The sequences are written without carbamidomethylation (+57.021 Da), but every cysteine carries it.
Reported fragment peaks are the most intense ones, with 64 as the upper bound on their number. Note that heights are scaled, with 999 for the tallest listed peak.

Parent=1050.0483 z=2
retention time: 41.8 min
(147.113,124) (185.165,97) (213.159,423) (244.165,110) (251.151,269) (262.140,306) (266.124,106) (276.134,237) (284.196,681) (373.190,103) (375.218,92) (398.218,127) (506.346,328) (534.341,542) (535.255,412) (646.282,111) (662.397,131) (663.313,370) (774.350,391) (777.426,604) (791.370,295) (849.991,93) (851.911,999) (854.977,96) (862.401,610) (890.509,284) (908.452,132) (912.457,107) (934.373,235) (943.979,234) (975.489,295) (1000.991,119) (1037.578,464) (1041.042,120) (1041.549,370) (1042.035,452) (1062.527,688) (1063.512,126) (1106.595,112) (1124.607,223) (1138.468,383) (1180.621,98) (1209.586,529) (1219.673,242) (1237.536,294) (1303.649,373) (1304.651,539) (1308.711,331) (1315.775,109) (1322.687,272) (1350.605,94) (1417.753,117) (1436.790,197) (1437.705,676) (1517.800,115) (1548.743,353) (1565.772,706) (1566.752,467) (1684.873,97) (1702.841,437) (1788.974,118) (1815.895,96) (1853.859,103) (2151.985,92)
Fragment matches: 147.11 [y1] | 262.14 [y2] | 375.22 [y3] | 535.26 [y4] | 663.31 [y5] | 791.37 [y6] | 862.40 [y7] | 975.49 [y8] | 1062.53 [y9] | 1209.59 [y10] | 1322.69 [y11] | 1437.71 [y12] | 1565.77 [y13] | 1702.84 [y14] | 851.91 [y14(2+)] | 1815.90 [y15] | 908.45 [y15(2+)] | 943.98 [y16(2+)] | 213.16 [b2] | 284.20 [b3] | 534.34 [b5] | 662.40 [b6] | 777.43 [b7] | 890.51 [b8] | 1037.58 [b9] | 1124.61 [b10] | 1436.79 [b13] | 646.28 [y5-NH3] | 774.35 [y6-NH3] | 1304.65 [y11-H2O] | 1548.74 [y13-NH3] | 1106.60 [b10-H2O] | 1219.67 [b11-H2O] | 185.17 [a2] | 506.35 [a5] | 1041.04 [precursor-H2O(2+)] | 1041.55 [precursor-NH3(2+)] | 251.15 [internal LH] | 266.12 [internal HQ]
Interpretation: VLALHQDLFSLAQQCIDK (firm, 99%)
Molecular formula: C93H151N25O28S
Calculated monoisotopic mass: 2098.0881 Da
Precursor error: -2.9 ppm
Intensity explained: 75%
Cleavages seen: 16 of 17
Source protein: Serine/threonine-protein kinase mTOR (MTOR, P42345)
Location: 1549-1566
Order not shown by the fragments: V1-L2
Probably mixed in: VICVNYLVGFCPEGPSCK, charge 2, m/z 1049.99; its peaks: 373.19 [b3] | 934.37 [y8] | 1138.47 [y10] | 1237.54 [y11]

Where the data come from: Sample organism: Homo sapiens. Ion dissociation was performed by HCD.